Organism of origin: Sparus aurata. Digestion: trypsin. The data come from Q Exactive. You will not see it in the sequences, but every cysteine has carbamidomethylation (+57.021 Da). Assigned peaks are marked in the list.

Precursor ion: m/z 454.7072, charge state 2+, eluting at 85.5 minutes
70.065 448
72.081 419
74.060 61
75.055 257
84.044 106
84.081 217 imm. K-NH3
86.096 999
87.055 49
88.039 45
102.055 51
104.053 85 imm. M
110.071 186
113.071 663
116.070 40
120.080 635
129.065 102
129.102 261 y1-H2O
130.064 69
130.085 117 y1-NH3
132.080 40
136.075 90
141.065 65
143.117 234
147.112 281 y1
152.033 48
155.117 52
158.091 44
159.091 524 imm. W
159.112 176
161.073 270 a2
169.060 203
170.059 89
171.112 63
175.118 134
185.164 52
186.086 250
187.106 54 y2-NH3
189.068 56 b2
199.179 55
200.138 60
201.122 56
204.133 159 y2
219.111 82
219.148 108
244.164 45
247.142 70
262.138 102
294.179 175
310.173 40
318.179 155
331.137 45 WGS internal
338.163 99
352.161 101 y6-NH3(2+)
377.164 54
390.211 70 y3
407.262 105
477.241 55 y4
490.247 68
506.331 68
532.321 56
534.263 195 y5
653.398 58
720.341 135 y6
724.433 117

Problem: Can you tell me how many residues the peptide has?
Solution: Length: 8 residues.

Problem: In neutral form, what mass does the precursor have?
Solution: (m/z − 1.00728) × 2 = 907.400 Da.

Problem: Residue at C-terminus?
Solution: Lysine (K).

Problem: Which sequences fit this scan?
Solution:
#1 GMWGSWGK [very high, 99%]
Further peaks fit a co-eluting peptide: GQAFVIFK/2 at m/z 455.26, with b2 186.09, y2 294.18, y3 407.26, y4 506.33, y5 653.40, y6 724.43